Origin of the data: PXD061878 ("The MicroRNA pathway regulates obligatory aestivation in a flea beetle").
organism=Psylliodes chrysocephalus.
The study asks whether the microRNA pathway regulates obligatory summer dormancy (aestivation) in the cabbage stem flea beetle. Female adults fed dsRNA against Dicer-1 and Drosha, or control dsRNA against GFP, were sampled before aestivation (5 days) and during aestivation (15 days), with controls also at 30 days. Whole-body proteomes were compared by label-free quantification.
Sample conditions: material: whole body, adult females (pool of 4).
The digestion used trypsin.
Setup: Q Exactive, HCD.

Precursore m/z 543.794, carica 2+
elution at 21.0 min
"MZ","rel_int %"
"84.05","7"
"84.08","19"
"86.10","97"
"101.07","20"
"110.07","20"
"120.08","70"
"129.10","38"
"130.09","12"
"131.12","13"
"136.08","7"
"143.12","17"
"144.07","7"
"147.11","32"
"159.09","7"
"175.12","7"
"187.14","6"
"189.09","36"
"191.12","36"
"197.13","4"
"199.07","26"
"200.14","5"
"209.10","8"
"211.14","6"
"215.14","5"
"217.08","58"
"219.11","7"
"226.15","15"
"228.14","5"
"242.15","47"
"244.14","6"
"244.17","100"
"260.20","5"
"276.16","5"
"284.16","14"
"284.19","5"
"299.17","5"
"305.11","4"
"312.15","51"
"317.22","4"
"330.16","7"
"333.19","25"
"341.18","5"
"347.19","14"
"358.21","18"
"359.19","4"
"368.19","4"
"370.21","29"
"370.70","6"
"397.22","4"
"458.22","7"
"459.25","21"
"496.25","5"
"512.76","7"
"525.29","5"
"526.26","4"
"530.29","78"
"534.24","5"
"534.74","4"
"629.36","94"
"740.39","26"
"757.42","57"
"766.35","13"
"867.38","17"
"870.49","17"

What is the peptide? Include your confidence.
DTLQVATNPK
Conf.: 99%
Next best: none

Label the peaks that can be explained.
imm Q-NH3 at 84.05 | imm K-NH3 at 84.08 | imm L/I at 86.10 | imm Q at 101.07 | y1-H2O at 129.10 | y1-NH3 at 130.09 | y1 at 147.11 | int. TL-CO at 187.14 | a2 at 189.09 | int. TL-H2O at 197.13 | b2-H2O at 199.07 | int. QV-CO at 200.14 | int. TL at 215.14 | b2 at 217.08 | y2-H2O at 226.15 | int. QV at 228.14 | int. LQ at 242.15 | y2 at 244.17 | int. QVA at 299.17 | b3-H2O at 312.15 | b3 at 330.16 | y3-NH3 at 341.18 | y3 at 358.21 | y7-H2O²⁺ at 370.21 | y7-NH3²⁺ at 370.70 | b4 at 458.22 | y4 at 459.25 | y5 at 530.29 | y6 at 629.36 | y7-NH3 at 740.39 | y7 at 757.42 | y8 at 870.49